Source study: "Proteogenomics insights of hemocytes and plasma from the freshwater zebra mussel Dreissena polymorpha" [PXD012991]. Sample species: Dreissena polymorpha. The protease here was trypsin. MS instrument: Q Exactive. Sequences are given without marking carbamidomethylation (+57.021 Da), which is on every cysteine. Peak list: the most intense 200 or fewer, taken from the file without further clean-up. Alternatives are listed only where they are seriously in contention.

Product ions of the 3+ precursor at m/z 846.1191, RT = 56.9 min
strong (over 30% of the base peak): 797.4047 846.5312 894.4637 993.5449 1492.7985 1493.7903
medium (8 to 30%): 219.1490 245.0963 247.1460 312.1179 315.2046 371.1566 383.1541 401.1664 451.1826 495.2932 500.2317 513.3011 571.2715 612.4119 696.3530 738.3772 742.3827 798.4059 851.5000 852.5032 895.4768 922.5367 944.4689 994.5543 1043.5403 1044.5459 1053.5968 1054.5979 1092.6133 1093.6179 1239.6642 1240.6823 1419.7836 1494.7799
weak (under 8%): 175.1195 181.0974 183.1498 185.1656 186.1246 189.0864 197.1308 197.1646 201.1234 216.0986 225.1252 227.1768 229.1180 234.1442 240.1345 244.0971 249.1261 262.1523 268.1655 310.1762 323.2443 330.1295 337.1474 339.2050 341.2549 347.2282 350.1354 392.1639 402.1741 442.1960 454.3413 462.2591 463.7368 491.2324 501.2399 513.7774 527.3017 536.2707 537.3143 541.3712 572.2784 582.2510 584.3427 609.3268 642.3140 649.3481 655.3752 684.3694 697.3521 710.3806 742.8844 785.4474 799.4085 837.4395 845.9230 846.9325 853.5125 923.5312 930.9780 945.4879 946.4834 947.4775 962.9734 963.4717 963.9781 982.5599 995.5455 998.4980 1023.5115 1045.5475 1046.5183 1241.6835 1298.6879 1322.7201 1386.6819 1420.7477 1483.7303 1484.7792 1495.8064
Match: KVIISAPSADAPM[Oxidation]FVVGVNEGKYK
ID confidence: high, 99%
Calculated mass: 2535.3407 Da
Precursor error: -2.1 ppm
Bonds covered: 15 of 23
Source protein: Glyceraldehyde-3-phosphate dehydrogenase (DPMN_123012, A0A9D4GTI0)
Protein positions: 118-141
Measured neutral mass: 2535.335 Da
Annotation: 310.1762 y2, 323.2443 b3-H2O, 341.2549 b3, 371.1566 PSAD internal, 392.1639 PM[Oxidation]F internal, 442.1960 PSADA internal, 454.3413 b4, 491.2324 PM[Oxidation]FV internal, 495.2932 y4, 527.3017 b11 2+, 541.3712 b5, 612.4119 b6, 649.3481 b13 2+, 710.3806 y13-CH4SO 2+, 738.3772 y6, 742.3827 y13 2+, 742.8844 y13 2+ isotope, 837.4395 y7, 894.4637 y8, 930.9780 y18-CH4SO 2+, 962.9734 y18 2+, 963.4717 y18 2+ isotope, 963.9781 y18 2+ 2nd isotope, 982.5599 b10, 993.5449 y9, 994.5543 y9 isotope, 998.4980 y19 2+, 1053.5968 b11, 1054.5979 b11 isotope, 1092.6133 y10, 1093.6179 y10 isotope, 1239.6642 y11, 1322.7201 y12-CH4SO, 1386.6819 y12